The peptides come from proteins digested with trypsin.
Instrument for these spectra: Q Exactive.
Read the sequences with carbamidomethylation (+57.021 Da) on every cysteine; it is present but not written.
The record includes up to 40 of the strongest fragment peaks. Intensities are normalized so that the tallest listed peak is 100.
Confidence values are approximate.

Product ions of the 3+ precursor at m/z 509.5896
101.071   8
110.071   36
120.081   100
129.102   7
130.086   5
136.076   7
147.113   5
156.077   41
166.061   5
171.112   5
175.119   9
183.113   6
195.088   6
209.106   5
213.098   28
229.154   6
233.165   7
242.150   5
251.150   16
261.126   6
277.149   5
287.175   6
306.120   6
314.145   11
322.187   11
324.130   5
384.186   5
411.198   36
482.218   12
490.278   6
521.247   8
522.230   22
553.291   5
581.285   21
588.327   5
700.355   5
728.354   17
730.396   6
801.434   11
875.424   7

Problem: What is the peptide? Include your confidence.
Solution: IHACVFFIQPTGH (prob. 99%)

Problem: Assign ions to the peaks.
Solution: 101.071 immonium Q | 110.071 immonium H | 120.081 immonium F | 156.077 y1 | 195.088 y2-H2O | 213.098 y2 | 242.150 int IQ | 251.150 b2 | 261.126 y5-H2O^2 | 314.145 y3 | 322.187 b3 | 384.186 int QPTG | 411.198 y4 | 482.218 b4 | 521.247 y5-H2O | 522.230 y5-NH3 | 553.291 a5 | 581.285 b5 | 700.355 a6 | 728.354 b6 | 875.424 b7